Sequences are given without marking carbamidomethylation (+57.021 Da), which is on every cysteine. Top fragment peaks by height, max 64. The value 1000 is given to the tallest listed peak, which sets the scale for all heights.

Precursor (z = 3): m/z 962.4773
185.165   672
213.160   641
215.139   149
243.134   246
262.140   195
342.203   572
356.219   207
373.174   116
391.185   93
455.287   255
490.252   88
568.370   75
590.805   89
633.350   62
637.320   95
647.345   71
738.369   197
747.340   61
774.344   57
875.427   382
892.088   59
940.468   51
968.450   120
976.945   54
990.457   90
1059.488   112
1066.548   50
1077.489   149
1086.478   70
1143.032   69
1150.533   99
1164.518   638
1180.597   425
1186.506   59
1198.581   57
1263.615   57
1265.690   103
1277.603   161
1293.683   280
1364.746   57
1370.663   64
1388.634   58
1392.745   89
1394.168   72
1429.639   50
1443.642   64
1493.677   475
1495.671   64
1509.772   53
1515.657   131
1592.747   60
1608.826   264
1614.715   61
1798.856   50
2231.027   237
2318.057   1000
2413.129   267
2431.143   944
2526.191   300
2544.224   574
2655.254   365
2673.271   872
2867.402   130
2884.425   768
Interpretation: not identified
Observed mass: 2884.410 Da

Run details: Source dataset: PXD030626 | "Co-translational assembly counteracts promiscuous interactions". This one is from Saccharomyces cerevisiae. Sample conditions: material: affinity pull-down eluate. The enzyme used for digestion was trypsin. Spectrometer: Orbitrap Fusion Lumos. Fragment peaks have been charge-reduced to 1+ wherever their charge could be determined.